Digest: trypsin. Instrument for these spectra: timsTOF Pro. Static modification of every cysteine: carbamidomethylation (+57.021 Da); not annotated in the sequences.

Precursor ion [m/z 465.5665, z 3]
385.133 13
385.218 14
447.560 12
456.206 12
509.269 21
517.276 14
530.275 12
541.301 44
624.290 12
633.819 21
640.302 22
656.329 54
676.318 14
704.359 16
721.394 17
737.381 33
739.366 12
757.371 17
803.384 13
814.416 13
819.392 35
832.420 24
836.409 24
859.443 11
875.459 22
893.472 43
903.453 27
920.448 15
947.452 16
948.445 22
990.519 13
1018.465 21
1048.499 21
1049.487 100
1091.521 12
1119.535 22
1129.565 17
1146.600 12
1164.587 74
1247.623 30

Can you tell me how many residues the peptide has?
12 residues.

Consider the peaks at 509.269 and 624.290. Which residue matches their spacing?
A residue mass of 115.027, that of aspartate (D), matches the observed gap of 115.021.

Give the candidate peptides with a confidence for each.
ETDGVRIDYQAK [99%]

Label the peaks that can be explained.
{"385.133": "b4-H2O", "385.218": "internal RID", "509.269": "y4", "624.290": "y5", "640.302": "b6-H2O", "737.381": "y6", "875.459": "y7-H2O", "893.472": "y7", "1049.487": "b9", "1146.600": "y10-H2O", "1164.587": "y10", "1247.623": "y11-H2O"}

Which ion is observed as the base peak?
The ion observed at m/z 1049.487 is b9. It represents the first 9 residues (ETDGVRIDY), charge 1+.

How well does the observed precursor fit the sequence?
The calculated m/z equals 465.5685; accordingly, the error equals -4.4 ppm.

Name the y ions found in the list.
y4, y5, y6, y7 and y10.

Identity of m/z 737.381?
m/z 737.381 is y6: the last 6 residues (IDYQAK), charge 1+.